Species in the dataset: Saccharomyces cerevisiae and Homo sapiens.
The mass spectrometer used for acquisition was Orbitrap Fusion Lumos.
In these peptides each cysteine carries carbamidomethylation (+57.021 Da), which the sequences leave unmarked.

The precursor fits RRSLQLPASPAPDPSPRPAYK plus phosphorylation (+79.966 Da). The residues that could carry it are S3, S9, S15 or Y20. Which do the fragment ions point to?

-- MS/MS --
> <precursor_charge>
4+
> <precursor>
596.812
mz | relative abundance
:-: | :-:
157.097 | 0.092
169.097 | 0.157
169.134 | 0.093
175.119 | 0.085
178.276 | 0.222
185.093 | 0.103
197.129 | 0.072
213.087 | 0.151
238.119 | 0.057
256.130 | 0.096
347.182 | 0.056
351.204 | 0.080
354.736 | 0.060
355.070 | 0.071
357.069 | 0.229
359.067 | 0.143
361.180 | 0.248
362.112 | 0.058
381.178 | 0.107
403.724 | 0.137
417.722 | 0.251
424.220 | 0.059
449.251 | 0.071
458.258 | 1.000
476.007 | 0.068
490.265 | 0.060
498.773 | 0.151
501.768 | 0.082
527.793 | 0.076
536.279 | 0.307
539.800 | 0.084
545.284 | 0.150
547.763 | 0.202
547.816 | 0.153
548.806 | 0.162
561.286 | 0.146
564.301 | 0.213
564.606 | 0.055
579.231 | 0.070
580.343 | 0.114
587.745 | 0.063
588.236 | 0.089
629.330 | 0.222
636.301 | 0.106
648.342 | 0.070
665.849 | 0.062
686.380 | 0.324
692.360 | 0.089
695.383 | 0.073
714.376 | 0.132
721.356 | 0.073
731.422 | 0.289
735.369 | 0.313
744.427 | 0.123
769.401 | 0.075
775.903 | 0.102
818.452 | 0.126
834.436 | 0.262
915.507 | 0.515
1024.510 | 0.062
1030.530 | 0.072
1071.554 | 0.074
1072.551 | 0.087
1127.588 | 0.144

The modification is assigned to S3: RRS[+79.9663]LQLPASPAPDPSPRPAYK. With the modification on S3 there is a fit to b_5^2 at 361.180, b_6^2 at 417.722 and b_6 at 834.436; with it on S9 there is not. Supporting ion data: y_8^2 at 458.258, b_6 at 834.436 and y_8 at 915.507. Fit: S3, not S15. The observation of y_8^2 at 458.258, y_6 at 731.422 and y_8 at 915.507 is consistent with S3 and inconsistent with Y20.

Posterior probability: 0.99
Assignments: y_6 731.422; y_7 818.452; y_8 915.507; y_8^2 458.258; y_9 1030.530; y_10 1127.588; y_10^2 564.301; y_12^2 648.342; y_15^2 775.903; b_5 721.356; b_5^2 361.180; b_6 834.436; b_6^2 417.722; b_8^2 501.768; b_9^2 545.284; b_11^2 629.330; b_13^2 735.369; b_19^3 692.360; y_8-H2O^2 449.251; b_9-H2O 1071.554; b_9-H2O^2 536.279; b_11-H3PO4^2 580.343; b_13-H3PO4^2 686.380; internal SP-CO 157.097; internal PA 169.097; internal SP 185.093; internal PD 213.087; internal PAS-H2O 238.119; internal PAS 256.130; internal PAPD 381.178; internal PASPA 424.220; b_9-H2O M+1 1072.551